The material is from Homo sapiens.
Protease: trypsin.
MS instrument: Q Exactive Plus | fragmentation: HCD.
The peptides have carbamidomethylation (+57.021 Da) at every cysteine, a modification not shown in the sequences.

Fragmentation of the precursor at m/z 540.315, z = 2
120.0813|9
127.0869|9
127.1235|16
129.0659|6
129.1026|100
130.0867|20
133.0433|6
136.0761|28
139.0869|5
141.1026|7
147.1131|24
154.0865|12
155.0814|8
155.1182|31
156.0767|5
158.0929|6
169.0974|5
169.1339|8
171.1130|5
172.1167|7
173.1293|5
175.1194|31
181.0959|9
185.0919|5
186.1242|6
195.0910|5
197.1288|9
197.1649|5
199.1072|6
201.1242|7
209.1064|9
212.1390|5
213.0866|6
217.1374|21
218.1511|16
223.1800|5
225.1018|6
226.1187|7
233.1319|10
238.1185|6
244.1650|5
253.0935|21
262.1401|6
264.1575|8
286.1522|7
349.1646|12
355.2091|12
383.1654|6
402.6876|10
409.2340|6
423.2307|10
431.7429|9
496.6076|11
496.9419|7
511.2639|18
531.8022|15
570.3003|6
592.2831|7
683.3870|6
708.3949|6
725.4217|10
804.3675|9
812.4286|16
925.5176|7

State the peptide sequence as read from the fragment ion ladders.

Taking the precursor at m/z 540.315 with its charge of 2+, we get a neutral mass of 1078.615 Da.

y ladder (C-terminus first), start = water + proton (19.018):
y1 147.1131: +128.0953 = K
y2 218.1511: +71.0380 = A
y3 355.2091: +137.0580 = H
y5 570.3003: +215.0912 = a gap that fits N + T, or Q + S (order open)
y6 683.3870: +113.0867 = L/I
y7 812.4286: +129.0416 = E
y8 925.5176: +113.0890 = L/I
Last y ion to whole peptide (MH+): 154.11 = K with the terminal +26.02

b series, read from the N-terminus, beginning at a proton (1.007):
b1 155.1182: +154.1109 = K with the terminal +26.02
b 725.4217: +570.3035 = a gap, left open
What is left from the last b ion to MH+ less water: 336.19 = a gap, left open

The steps fix [+26.0157]-KLEL[gap 215.0912]HAK, where a mass stands for residues that they leave open. Mass does not tell L from I, so L stands for either.

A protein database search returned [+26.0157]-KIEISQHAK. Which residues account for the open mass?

215.0912: SQ, 215.091 by calculation
Its calculated mass is 1078.613 Da, and the precursor gives 1078.615.

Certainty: fairly confident, 90%
Ion assignments: 127.1235 a1, 129.1026 y1-H2O, 130.0867 y1-NH3, 147.1131 y1, 155.1182 b1, 201.1242 y2-NH3, 218.1511 y2, 355.2091 y3, 423.2307 b7-NH3++, 431.7429 b7++, 531.8022 p-NH3++, 570.3003 y5, 683.3870 y6, 708.3949 b6-NH3, 725.4217 b6, 812.4286 y7, 925.5176 y8